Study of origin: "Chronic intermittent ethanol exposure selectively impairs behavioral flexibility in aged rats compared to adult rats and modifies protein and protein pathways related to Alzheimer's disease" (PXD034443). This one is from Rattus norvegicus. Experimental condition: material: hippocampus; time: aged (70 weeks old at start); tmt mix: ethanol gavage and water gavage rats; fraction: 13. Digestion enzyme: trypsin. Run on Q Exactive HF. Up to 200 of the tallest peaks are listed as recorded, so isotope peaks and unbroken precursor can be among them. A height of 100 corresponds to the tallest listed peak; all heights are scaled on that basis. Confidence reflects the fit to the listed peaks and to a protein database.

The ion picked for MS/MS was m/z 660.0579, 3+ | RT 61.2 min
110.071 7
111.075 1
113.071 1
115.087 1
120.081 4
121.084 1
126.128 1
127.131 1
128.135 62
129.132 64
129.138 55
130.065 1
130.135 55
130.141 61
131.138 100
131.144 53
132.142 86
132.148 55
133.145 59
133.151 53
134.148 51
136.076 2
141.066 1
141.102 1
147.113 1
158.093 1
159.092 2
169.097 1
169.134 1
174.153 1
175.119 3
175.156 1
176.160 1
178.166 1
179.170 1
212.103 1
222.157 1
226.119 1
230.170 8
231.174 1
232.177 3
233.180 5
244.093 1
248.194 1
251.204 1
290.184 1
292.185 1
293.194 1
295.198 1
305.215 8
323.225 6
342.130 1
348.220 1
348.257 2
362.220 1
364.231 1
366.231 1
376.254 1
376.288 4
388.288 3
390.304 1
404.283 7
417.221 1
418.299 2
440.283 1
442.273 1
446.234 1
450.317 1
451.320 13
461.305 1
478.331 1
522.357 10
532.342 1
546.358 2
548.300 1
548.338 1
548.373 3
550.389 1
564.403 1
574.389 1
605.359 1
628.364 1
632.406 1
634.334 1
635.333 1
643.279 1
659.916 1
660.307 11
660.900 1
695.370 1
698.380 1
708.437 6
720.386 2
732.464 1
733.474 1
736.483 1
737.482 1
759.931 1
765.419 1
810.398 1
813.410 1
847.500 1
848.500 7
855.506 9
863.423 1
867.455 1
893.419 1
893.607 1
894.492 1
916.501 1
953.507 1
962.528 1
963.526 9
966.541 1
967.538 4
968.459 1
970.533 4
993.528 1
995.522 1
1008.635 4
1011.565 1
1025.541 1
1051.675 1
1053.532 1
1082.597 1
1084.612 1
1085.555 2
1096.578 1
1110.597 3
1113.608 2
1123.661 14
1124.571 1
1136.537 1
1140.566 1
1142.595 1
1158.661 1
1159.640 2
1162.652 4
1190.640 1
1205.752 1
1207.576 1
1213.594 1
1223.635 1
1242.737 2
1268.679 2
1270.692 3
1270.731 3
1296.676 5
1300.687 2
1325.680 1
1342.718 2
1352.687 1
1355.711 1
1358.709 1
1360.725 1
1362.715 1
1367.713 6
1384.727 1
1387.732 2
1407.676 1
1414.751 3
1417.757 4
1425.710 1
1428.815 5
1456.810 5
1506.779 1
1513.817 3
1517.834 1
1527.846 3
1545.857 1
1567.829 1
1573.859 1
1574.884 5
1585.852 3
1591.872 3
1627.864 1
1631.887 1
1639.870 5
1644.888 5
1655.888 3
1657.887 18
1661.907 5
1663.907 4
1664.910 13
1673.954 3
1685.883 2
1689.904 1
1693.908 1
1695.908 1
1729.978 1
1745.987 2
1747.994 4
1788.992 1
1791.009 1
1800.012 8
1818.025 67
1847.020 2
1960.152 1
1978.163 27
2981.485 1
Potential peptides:
* [+304.2071]-VGK[+304.2071]DN[+0.9840]FWAK[+304.2071] | confident, 99%
Mods: a TMTpro tag on the N-terminus, a TMTpro tag on K3, deamidation on N5 and a TMTpro tag on K9; Chemical formula: C74[13C]21H147N15[15N]6O23; Error: +0.7 ppm; Matched intensity: 73%; Cleavages seen: 8 of 8; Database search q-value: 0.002; Source protein: Drebrin-like protein (Dbnl, Q9JHL4); Position in protein: 174-182; Organism: Rattus norvegicus; Precursor neutral mass: 1977.152 Da; Stretches of unproven order: none
Interpreted peaks: 120.081 is Imm-F; 121.084 is Imm-F iso1; 126.128 is reporter; 127.131 is reporter; 128.135 is reporter; 129.132 is reporter; 129.138 is reporter; 130.135 is reporter; 130.141 is reporter; 131.138 is reporter; 131.144 is reporter; 132.142 is reporter; 132.148 is reporter; 133.145 is reporter; 133.151 is reporter; 134.148 is reporter; 159.092 is Imm-W; 305.215 is cleaved tag; 376.288 is a1+; 404.283 is b1+; 451.320 is y1+; 461.305 is b2+; 522.357 is y2+; 605.359 is int. GK[+304.2071]D; 708.437 is y3+; 720.386 is int. GK[+304.2071]DN[+0.9840]; 855.506 is y4+; 893.607 is b3+; 953.507 is y5-NH3+; 970.533 is y5+; 1008.635 is b4+; 1085.555 is y6+; 1123.661 is b5+; 1242.737 is a6+; 1270.731 is b6+; 1428.815 is a7+; 1456.810 is b7+; 1527.846 is b8+; 1574.884 is y8+; 1978.163 is precursor+